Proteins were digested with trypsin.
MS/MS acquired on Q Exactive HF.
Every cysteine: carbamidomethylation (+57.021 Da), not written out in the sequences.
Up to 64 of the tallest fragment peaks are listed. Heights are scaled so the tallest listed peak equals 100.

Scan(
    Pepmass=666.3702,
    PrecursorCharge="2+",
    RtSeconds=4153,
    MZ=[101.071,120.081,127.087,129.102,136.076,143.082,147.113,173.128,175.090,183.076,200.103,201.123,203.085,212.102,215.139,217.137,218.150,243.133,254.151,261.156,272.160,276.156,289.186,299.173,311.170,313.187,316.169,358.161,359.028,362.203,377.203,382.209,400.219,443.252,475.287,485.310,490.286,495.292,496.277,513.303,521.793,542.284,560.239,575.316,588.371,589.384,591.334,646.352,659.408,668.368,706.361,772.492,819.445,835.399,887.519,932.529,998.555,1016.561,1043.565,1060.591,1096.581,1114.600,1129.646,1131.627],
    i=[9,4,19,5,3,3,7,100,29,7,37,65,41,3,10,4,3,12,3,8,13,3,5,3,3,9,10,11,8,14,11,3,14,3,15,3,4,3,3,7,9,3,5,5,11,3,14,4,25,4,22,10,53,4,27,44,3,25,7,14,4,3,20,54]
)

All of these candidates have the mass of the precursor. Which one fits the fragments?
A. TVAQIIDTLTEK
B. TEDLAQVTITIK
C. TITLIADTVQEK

It's A: TVAQIIDTLTEK.

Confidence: very likely, 90%
Fragment ions: y_1 +K at 147.113, y_2 +E at 276.156, y_3 +T at 377.203, y_4 +L at 490.286, y_5 +T at 591.334, y_6 +D at 706.361, y_7 +I at 819.445, y_8 +I at 932.529, y_9 +Q at 1060.591, y_10 +A at 1131.627, b_2 +TV at 201.123, b_3 +A at 272.160, b_4 +Q at 400.219, b_5 +I at 513.303, y_1-H2O at 129.102, y_9-NH3 at 1043.565, y_9-H2O++ at 521.793, y_10-NH3 at 1114.600, b_3-H2O at 254.151, b_4-H2O at 382.209, b_5-H2O at 495.292, b_5-NH3 at 496.277, a_2 at 173.128, a_5 at 485.310, int. AQ at 200.103, int. TL at 215.139, int. VAQ at 299.173, int. AQI at 313.187, int. IIDT at 443.252, imm. Q at 101.071